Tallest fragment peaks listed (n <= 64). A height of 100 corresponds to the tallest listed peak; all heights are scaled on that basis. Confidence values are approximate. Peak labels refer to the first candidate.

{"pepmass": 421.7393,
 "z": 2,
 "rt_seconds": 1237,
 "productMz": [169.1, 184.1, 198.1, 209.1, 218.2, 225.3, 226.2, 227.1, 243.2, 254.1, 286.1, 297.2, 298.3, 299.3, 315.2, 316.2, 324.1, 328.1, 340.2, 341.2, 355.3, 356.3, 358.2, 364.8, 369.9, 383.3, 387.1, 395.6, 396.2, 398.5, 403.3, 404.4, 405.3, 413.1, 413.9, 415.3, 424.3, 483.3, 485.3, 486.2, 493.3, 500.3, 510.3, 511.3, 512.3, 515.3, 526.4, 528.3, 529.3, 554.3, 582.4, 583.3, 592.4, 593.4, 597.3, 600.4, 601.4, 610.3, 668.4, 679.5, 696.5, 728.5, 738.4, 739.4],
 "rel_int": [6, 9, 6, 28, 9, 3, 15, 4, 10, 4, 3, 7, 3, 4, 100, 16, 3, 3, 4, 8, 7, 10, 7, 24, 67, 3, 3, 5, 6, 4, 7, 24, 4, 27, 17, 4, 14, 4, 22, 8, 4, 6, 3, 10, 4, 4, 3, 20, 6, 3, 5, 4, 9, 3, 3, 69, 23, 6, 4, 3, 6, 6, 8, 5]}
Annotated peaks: 218.2 [y2] | 315.2 [y3] | 485.3 [y5] | 600.4 [y6] | 728.5 [y7] | 364.8 [y7(2+)] | 243.2 [b2] | 358.2 [b3] | 415.3 [b4] | 528.3 [b5] | 696.5 [b7] | 297.2 [y3-H2O] | 582.4 [y6-H2O] | 226.2 [b2-NH3] | 340.2 [b3-H2O] | 341.2 [b3-NH3] | 510.3 [b5-H2O] | 511.3 [b5-NH3] | 679.5 [b7-NH3] | 500.3 [a5] | 486.2 [y5 iso1] | 512.3 [b5-NH3 iso1] | 529.3 [b5 iso1] | 601.4 [y6 iso1]
Best candidate: NKDGIPAK
Confidence: near certain
Formula: C36H63N11O12
Explained intensity: 52%
Measured neutral mass: 841.464 Da
Order taken from the database: none

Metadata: Sample details: organism: enrichment culture (Acetobacterium wieringae and Comamonas sp.); material: cells; medium: H2/bicarbonate minimal medium; treatment: no isoprene; time: 10 days. Peptides were generated by digestion with trypsin. The measurements used Orbitrap Fusion Lumos as the mass spectrometer and HCD for fragmentation. Fragment tolerance: 0.5 m/z.